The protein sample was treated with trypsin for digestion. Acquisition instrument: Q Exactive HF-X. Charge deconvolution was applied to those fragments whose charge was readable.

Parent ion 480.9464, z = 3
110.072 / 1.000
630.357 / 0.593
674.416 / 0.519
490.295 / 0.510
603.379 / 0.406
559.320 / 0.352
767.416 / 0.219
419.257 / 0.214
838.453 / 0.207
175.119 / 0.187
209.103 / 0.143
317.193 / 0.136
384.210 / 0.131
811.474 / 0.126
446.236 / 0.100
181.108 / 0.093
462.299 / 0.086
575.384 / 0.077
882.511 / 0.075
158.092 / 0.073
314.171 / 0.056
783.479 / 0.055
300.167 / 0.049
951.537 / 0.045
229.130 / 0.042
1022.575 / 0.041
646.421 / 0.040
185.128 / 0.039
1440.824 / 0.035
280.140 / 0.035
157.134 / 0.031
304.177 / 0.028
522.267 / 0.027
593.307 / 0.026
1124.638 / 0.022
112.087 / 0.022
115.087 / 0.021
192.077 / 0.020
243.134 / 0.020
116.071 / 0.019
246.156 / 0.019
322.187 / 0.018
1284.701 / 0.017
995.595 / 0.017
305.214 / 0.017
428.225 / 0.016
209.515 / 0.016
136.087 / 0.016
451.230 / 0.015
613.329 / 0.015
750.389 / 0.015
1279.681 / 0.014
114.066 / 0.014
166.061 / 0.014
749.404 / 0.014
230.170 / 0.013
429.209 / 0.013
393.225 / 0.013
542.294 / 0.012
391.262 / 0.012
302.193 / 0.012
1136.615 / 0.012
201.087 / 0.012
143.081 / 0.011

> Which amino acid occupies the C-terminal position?
Arginine, i.e. R.

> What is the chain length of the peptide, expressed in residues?
Its length is 11 residues.

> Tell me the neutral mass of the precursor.
It comes to 1439.817 Da, via (m/z − 1.00728) × 3.

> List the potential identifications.
[TMTpro]-NALAHALQ[Deamidated]AAR
Probability: 99%
Alternative assignments: none found

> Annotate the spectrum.
110.072: H immonium
112.087: R-NH3 immonium
115.087: int AA-CO
143.081: int AA
157.134: int AL-CO
158.092: y1-NH3
175.119: y1
181.108: int AH-CO
185.128: int AL
201.087: int Q[Deamidated]A
209.103: int AH
229.130: y2-NH3
243.134: int LQ[Deamidated]
246.156: y2
280.140: int AHA
300.167: y3-NH3
305.214: cleaved tag
314.171: int ALQ[Deamidated]
317.193: y3
322.187: int LAH
384.210: y7^2+
391.262: a1
393.225: int ALAH
419.257: b1
428.225: y4-H2O
429.209: y4-NH3
446.236: y4
451.230: int HALQ[Deamidated]
462.299: a2
490.295: b2
542.294: y5-NH3
559.320: y5
575.384: a3
603.379: b3
613.329: y6-NH3
630.357: y6
646.421: a4
674.416: b4
750.389: y7-NH3
767.416: y7
783.479: a5
811.474: b5
838.453: y8
882.511: b6
951.537: y9
995.595: b7
1022.575: y10
1124.638: b8
1440.824: prec

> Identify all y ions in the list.
y1, y2, y3, y4, y5, y6, y7, y8, y9 and y10.